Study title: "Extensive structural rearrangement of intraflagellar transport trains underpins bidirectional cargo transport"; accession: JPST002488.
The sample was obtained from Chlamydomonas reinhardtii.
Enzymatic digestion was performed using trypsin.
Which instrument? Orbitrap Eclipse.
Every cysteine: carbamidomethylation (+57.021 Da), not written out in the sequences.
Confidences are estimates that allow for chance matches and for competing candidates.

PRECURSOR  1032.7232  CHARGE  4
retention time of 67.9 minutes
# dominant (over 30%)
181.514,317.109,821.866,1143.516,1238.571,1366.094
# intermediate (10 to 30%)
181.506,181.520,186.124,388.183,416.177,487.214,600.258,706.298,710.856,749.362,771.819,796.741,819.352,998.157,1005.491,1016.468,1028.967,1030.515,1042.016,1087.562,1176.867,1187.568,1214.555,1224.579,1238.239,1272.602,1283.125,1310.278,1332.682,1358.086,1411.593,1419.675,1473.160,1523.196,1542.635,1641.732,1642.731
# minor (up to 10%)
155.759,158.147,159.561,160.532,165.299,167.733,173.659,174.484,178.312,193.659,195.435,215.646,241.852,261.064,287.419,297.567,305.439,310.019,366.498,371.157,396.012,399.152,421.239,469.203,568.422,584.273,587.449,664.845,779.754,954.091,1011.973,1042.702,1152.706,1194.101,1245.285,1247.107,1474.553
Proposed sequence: SDNVALTGYYVTIPFKFYDYLDMPDCSDSNRDAFK
Reliability: 0.90
Modified residues: only the fixed ones
Intensity explained: 33%
Cleavages seen: 9 of 34
Source protein: Uncharacterized protein (CHLRE_07g321400v5, A0A2K3DJ22)
Organism: Chlamydomonas reinhardtii
Observed mass: 4126.864 Da
Fragment ions:
y10++ 600.258
y12 1411.593
y12++ 706.298
y13 1542.635
y13++ 771.819
y22++ 1366.094
y24++ 1473.160
y29+++ 1176.867
y30+++ 1214.555
y31+++ 1238.239
b3 317.109
b4 416.177
b5 487.214
b4-NH3 399.152
b5-H2O 469.203
a4 388.183
y31+++ 13C 1238.571